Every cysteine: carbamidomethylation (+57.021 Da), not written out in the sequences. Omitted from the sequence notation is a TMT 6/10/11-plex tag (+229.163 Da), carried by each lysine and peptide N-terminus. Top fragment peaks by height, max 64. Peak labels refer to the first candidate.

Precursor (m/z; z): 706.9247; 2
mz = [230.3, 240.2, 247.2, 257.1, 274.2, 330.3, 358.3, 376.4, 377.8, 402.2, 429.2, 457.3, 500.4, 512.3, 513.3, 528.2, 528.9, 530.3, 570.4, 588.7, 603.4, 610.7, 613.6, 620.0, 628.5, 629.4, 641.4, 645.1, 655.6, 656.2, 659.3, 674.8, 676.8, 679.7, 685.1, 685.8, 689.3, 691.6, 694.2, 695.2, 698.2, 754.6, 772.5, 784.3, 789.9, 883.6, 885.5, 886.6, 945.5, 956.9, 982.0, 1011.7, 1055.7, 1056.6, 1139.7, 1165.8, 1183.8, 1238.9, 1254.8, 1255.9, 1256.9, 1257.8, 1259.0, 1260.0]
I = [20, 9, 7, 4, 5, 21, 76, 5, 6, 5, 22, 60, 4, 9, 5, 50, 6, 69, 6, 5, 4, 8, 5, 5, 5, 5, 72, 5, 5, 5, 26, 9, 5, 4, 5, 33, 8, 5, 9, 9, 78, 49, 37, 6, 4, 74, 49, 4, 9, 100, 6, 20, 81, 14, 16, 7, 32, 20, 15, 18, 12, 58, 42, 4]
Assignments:
274.2 y2
402.2 y3
530.3 y4
659.3 y5
772.5 y6
885.5 y7
1055.7 y9
358.3 b1
457.3 b2
641.4 b4
754.6 b5
883.6 b6
1011.7 b7
1139.7 b8
1238.9 b9
512.3 y4-H2O
330.3 a1
429.2 a2
500.4 a3
613.6 a4
528.2 b3 or y9^2
698.2 p-H2O^2
886.6 y7 13C
1056.6 y9 13C
Candidate: QVALLEQQVR
Match probability: 0.99
Other candidates: none found
Mods: only the fixed ones | Calculated mass: 1411.8350 Da | Error: -0.1 ppm | Share of listed intensity explained: 63% | Species: Paratrimastix pyriformis | Precursor neutral mass: 1411.835 Da | Order taken from the database: none

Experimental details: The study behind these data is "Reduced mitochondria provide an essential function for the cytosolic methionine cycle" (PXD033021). The sample under study is from Paratrimastix pyriformis. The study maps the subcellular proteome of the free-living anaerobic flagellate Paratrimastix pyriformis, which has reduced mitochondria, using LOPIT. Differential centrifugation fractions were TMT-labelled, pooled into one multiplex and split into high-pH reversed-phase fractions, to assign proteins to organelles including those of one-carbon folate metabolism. Sample conditions: material: cells; tmt channels: differential centrifugation subcellular fractions (LOPIT). The digest was prepared with trypsin. Spectra were acquired by CID fragmentation; the instrument was Orbitrap Fusion. Fragment masses are of low resolution, good to about 0.5 m/z.